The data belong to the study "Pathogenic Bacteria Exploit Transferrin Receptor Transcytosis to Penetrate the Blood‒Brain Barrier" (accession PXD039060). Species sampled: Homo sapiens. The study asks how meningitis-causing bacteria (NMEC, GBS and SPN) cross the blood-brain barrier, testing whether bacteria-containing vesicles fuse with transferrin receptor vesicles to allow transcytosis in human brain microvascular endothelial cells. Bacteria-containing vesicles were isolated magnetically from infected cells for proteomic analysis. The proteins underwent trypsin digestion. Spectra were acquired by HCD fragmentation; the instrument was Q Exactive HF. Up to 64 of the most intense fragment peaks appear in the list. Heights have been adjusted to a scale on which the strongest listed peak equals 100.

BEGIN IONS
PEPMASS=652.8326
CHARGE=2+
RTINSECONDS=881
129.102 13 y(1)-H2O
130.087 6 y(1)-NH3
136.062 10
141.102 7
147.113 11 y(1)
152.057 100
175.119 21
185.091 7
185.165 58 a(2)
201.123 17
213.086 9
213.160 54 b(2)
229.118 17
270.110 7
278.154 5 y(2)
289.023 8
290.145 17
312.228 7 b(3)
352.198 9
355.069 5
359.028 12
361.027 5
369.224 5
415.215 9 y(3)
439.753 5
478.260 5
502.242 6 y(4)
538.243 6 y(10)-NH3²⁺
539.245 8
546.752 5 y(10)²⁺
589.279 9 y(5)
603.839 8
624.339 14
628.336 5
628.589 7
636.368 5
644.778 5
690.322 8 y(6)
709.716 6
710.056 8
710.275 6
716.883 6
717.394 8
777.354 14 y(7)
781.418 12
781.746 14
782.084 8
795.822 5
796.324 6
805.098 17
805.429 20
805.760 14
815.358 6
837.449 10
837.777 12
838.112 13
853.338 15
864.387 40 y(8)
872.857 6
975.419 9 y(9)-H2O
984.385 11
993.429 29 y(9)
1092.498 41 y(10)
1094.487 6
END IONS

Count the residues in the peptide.
The peptide is 12 residues long.

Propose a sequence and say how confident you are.
LVVESSTSSHMK
Confidence: 99%

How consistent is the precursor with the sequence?
theoretical_mz=652.8294; error=+4.9 ppm.

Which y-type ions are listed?
y1, y2, y3, y4, y5, y6, y7, y8, y9 and y10.

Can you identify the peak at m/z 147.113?
For m/z 147.113, the assignment is y(1): the last residue (K), charge 1+.